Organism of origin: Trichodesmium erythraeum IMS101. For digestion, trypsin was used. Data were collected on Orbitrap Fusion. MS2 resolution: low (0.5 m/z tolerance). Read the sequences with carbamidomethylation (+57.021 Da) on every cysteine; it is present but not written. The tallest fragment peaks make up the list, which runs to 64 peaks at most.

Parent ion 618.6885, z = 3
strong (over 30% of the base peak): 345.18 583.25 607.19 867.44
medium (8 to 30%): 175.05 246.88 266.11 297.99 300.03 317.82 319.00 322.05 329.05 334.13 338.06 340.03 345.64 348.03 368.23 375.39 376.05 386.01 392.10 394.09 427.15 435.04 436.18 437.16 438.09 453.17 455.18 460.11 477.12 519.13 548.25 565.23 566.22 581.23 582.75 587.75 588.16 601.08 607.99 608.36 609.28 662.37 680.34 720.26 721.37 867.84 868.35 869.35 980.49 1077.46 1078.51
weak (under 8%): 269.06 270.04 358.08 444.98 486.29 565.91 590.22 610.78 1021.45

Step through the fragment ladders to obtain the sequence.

The precursor at m/z 618.6885 with charge 3+ has a neutral mass of 1853.044 Da.

y series read C-terminus first; origin at water plus a proton (19.018):
y1 175.05: +156.03 = R
y3 345.18: +170.13 = perhaps A + V, or G + L/I (order unknown)
y4 460.11: +114.93 = D
y5 607.19: +147.08 = F
y6 720.26: +113.07 = L/I
y7 867.44: +147.18 = F
y8 980.49: +113.05 = L/I
y9 1077.46: +96.97 = P
Difference between MH+ and the last y ion: 776.59 = unidentified residues

b-ion ladder, read starting at the N-terminus, from a single proton (1.007):
b? 340.03: +339.02 = unidentified residues
b? 453.17: +113.14 = L/I
b? 566.22: +113.05 = L/I
b? 680.34: +114.12 = N

Between the cleavages of b 680.34 and y 1077.46, by the precursor mass: 97.26 = P

Sequence with mass gaps: [gap 339.02]LLNPPLFLFD[gap 170.13]R. Mass does not tell L from I, so L stands for either.

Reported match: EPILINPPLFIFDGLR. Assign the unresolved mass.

339.02 = EPI (calculated 339.179)
170.13 = GL (calculated 170.106)
Calculated mass 1853.045 Da; observed 1853.044 Da.

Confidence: confident, 99%
Ions assigned: 175.05 y1, 322.05 b3-H2O, 340.03 b3, 345.18 y3, 453.17 b4, 460.11 y4, 548.25 b5-H2O, 566.22 b5, 587.75 y10^2+, 590.22 y5-NH3, 607.19 y5, 607.99 y5 isotope, 680.34 b6, 720.26 y6, 721.37 y6 isotope, 867.44 y7, 980.49 y8, 1077.46 y9, 1078.51 y9 isotope